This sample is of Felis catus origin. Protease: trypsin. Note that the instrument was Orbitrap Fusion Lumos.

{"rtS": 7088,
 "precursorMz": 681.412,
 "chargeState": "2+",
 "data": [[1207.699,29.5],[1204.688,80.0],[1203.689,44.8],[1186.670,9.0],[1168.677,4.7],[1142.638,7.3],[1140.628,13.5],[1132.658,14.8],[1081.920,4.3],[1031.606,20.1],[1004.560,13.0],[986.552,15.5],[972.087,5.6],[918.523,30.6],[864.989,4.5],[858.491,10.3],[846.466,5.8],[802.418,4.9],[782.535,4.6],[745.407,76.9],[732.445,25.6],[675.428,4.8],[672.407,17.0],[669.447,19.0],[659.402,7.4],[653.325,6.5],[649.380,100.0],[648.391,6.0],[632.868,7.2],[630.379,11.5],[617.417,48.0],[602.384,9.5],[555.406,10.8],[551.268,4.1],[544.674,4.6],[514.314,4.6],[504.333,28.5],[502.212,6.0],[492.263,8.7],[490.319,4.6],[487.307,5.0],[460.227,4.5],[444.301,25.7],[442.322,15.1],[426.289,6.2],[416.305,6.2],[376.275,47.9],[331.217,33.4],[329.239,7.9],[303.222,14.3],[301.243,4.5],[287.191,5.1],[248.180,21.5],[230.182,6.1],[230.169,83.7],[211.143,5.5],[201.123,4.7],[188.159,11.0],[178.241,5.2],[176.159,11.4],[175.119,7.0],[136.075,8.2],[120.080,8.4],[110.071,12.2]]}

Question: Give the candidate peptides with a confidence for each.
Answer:
1) [+229.1629]-TLWDIQK[+229.1629] | 99%

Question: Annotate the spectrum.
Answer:
* 230.17 = tag ion
* 303.22 = a1
* 331.22 = b1
* 376.28 = y1
* 416.31 = a2
* 426.29 = b2-18
* 444.30 = b2
* 487.31 = y2-17
* 504.33 = y2
* 602.38 = a3
* 617.42 = y3
* 630.38 = b3
* 672.41 = precursor-18(2+)
* 732.45 = y4
* 745.41 = b4
* 858.49 = b5
* 918.52 = y5
* 986.55 = b6
* 1031.61 = y6

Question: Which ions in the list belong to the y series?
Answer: y1, y2, y3, y4, y5 and y6.

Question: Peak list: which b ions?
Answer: b1, b2, b3, b4, b5 and b6.

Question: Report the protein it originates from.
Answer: L-lactate dehydrogenase (LDHB, A0ABI7YQD8), residues 340 to 346.

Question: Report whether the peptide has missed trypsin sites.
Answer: No, none.